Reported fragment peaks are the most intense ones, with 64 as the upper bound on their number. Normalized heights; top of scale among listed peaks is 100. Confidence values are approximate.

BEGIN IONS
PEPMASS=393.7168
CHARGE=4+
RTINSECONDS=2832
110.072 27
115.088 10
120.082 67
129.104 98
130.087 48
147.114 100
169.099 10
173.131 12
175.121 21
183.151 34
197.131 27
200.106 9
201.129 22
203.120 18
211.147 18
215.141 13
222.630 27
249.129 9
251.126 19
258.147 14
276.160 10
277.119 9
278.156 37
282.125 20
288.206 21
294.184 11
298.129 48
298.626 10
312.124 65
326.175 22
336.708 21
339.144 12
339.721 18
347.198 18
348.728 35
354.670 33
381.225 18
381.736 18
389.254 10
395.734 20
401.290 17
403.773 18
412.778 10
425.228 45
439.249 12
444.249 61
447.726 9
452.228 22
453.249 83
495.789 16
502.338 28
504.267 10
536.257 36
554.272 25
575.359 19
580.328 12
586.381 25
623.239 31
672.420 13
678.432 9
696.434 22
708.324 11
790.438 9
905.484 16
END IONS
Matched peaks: 147.114 is y1 +K; 278.156 is y2 +M; 425.228 is y3 +F; 554.272 is y4 +E; 282.125 is b3 +SGH; 339.144 is b4 +G; 452.228 is b5 +L; 580.328 is b6 +K; 395.734 is b8(2+) +PL; 905.484 is b9 +D; 453.249 is b9(2+); 129.104 is y1-H2O; 130.087 is y1-NH3; 536.257 is y4-H2O; 444.249 is b9-H2O(2+); 326.175 is PLD internal; 110.072 is H immonium; 120.082 is F immonium
ID: SGHGLKPLDIEFMK
ID confidence: 99%
Lower-ranked matches: n/a
Elemental formula: C71H114N18O20S | Theoretical neutral mass: 1570.8177 Da | Precursor mass error: +12.9 ppm | Share of listed intensity explained: 46% | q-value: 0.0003 | Protein: Septin-7 (SEPTIN7, Q16181) | Location: 168-181 | Species: Homo sapiens | Cleavage: one end was not made by the enzyme | Residues the ladder does not order: S1-H3, P7-L8

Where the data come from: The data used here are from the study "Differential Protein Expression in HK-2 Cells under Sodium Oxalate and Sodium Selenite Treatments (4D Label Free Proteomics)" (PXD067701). The sample under study is from Homo sapiens. Human proximal tubular HK-2 cells were exposed to sodium oxalate (with sodium selenite also studied) to investigate oxalate-induced injury and ferroptosis by label-free proteomics. These runs hold untreated HK-2 cells and sodium oxalate-treated cells, three replicates each. Conditions of this sample: strain: HK-2; material: cells. Digest: trypsin. Acquired on Q Exactive with HCD.